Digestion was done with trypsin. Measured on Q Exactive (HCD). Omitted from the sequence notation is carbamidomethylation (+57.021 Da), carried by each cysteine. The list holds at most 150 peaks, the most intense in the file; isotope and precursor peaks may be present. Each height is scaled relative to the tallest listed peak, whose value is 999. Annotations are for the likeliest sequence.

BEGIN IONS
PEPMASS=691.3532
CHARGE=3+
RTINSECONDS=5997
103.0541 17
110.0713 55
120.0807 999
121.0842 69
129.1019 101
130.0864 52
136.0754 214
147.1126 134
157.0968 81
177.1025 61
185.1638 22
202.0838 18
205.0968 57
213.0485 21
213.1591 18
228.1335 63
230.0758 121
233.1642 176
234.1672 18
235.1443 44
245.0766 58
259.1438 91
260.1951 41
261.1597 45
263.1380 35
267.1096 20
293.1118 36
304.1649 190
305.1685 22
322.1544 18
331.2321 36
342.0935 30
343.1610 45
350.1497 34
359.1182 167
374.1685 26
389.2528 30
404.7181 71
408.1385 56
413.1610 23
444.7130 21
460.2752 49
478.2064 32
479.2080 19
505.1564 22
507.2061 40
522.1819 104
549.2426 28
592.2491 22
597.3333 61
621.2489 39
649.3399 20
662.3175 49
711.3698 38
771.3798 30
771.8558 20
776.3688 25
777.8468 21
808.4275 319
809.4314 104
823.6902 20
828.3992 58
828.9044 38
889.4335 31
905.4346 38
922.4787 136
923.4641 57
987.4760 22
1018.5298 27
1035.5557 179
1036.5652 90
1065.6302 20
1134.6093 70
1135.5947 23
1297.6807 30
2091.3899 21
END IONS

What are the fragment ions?
y1 +K 147.1126; y2 +L 260.1951; y3 +A 331.2321; y4 +E 460.2752; y5 +H 597.3333; y6 +N 711.3698; y7 +P 808.4275; y7^2+ 404.7181; y8 +N 922.4787; y9 +L 1035.5557; y10 +V 1134.6093; y11 +Y 1297.6807; y11^2+ 649.3399; y13^2+ +DE 771.3798; y14^2+ +N 828.3992; b2 +VG 157.0968; b3 +F 304.1649; y1-NH3 130.0864; y8-NH3 905.4346; y9-NH3 1018.5298; a2 129.1019; int GF-CO 177.1025; int VL-CO 185.1638; int GF 205.0968; int VL 213.1591; int IN 228.1335; int ND 230.0758; int FI-CO 233.1642; int YV-CO 235.1443; int DE 245.0766; int FI 261.1597; int YV 263.1380; int HE 267.1096; int EY 293.1118; int IND 343.1610; int NDE 359.1182; int DEY 408.1385; int DEYV 507.2061; int NDEY 522.1819; int PNHEA 549.2426; imm(H) 110.0713; imm(F) 120.0807; imm(Y) 136.0754; imm(F) M+1 121.0842; int FI-CO M+1 234.1672; b3 M+1 305.1685; y7 M+1 809.4314; y14^2+ M+1 828.9044; y9 M+1 1036.5652

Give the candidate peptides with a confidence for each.
VGFINDEYVLNPNHEALK
P(correct): 99%

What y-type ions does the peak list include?
y1, y2, y3, y4, y5, y6, y7, y8, y9, y10, y11, y13 and y14.

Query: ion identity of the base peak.
The peak at m/z 120.0807 belongs to imm(F), i.e. the immonium ion of phenylalanine.